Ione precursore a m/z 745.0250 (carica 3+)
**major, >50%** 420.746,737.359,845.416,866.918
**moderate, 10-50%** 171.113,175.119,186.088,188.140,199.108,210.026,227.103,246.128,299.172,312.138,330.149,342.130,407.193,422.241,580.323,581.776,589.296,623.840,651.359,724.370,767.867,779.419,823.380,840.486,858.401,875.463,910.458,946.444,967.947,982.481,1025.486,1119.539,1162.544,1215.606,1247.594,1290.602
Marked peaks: [(175.119, "y1 +R"), (580.323, "y4 +YK[Carbamyl]A"), (651.359, "y5 +A"), (779.419, "y6 +Q"), (910.458, "y7 +M"), (1025.486, "y8 +D"), (1162.544, "y9 +H"), (581.776, "y9^2+"), (1290.602, "y10 +Q"), (767.867, "y12^2+ +ML"), (866.918, "y14^2+ +PT"), (967.947, "y16^2+ +SD"), (171.113, "b2 +LG"), (299.172, "b3 +Q"), (858.401, "y14-NH3^2+"), (312.138, "PTM-H2O internal"), (330.149, "PTM internal")]
Match: LGQSDPTMLQHDMQAYK[Carbamyl]AR (highly likely, 85%)
Modified residues: carbamylation on K17
Molecular formula: C93H149N29O31S2
Theoretical neutral mass: 2232.0416 Da
Precursor mass error: +5.2 ppm
Cleavages seen: 12 of 18
Source protein: Transketolase (tktA, A0A0S4KS21)
Residues the ladder does not order: L1-G2, S4-D5, P6-T7, M8-L9, Y16-A18

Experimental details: The biological material was derived from Candidatus Nitrospira inopinata. Digestion protease: trypsin. How were the spectra acquired? On Q Exactive HF, using HCD.